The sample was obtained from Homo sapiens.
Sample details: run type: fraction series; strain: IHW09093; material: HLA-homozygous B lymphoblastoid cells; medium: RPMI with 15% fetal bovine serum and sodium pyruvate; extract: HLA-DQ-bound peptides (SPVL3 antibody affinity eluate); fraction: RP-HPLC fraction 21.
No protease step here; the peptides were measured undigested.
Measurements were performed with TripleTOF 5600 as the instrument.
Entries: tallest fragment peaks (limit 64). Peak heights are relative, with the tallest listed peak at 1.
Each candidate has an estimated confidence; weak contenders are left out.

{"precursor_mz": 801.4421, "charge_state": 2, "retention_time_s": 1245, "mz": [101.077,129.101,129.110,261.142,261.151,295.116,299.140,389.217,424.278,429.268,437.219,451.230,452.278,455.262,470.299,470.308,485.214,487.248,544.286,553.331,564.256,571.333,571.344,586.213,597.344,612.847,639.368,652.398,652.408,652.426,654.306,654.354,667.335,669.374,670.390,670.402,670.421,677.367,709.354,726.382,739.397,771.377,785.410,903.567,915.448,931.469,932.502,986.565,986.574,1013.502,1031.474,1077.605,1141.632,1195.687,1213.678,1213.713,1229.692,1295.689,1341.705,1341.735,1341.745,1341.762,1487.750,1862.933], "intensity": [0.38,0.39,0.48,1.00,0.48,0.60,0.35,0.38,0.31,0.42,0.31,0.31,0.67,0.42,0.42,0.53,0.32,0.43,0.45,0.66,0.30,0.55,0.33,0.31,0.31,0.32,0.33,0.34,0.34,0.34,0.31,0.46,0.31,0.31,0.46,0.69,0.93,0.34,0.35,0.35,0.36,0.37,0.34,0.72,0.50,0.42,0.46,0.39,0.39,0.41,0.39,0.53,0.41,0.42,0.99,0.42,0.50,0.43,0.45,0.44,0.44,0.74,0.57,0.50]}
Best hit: LDKLTVTSQNLQLE 90%
Theoretical neutral mass: 1600.8672 Da
Share of listed intensity explained: 30%
Backbone bonds with an ion: 6 of 13
Organism: Homo sapiens
Neutral mass: 1600.870 Da
Identified fragments: 261.142 y2, 389.217 y3, 932.502 y8, 470.299 b4, 571.344 b5, 670.421 b6, 986.565 b9, 1213.678 b11, 1341.735 b12, 726.382 y6-H2O, 915.448 y8-NH3, 1013.502 y9-H2O, 452.278 b4-H2O, 553.331 b5-H2O, 652.398 b6-H2O, 1195.687 b11-H2O